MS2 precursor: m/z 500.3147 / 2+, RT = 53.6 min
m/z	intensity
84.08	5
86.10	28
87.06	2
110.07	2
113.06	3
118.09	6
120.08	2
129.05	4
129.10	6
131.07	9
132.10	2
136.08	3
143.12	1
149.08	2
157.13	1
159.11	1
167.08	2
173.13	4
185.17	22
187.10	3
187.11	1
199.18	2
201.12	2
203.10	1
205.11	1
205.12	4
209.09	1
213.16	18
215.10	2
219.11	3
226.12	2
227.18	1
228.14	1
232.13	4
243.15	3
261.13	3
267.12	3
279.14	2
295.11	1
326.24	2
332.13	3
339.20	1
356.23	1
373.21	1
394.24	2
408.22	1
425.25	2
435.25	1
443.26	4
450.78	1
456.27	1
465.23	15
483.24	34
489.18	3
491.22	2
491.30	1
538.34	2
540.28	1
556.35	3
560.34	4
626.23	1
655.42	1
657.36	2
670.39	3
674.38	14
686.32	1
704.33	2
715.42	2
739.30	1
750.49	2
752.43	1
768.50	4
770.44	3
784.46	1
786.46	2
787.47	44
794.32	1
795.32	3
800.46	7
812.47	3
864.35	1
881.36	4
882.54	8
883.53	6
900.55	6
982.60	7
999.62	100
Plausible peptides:
- LVINVKSQV, 0.35
- VLLIKNNSV, 0.30
- VLLNSKGAVV, 0.10
Observed mass: 998.615 Da
Marked peaks for the leading candidate:
y1 +V 118.09
y5 560.34
y6 +N 674.38
y7 +I 787.47
y7^2 394.24
b2 +LV 213.16
b3 +I 326.24
b8 882.54
y2-H2O 228.14
y4-H2O 443.26
y6-NH3 657.36
y7-NH3 770.44
a2 185.17
p 999.62
imm(K-NH3) 84.08
imm(L/I) 86.10
imm(N) 87.06

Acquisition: Taxonomy: Homo sapiens. Sample details: run type: fraction series; strain: SK-N-MC expressing HLA-A*02:01; material: cells; health: Ewing sarcoma; treatment: untreated; extract: HLA class I peptides (bb7.2 immunoprecipitation); fraction: 9. The workflow contained no protease digestion step. Analysis was carried out on Orbitrap Fusion.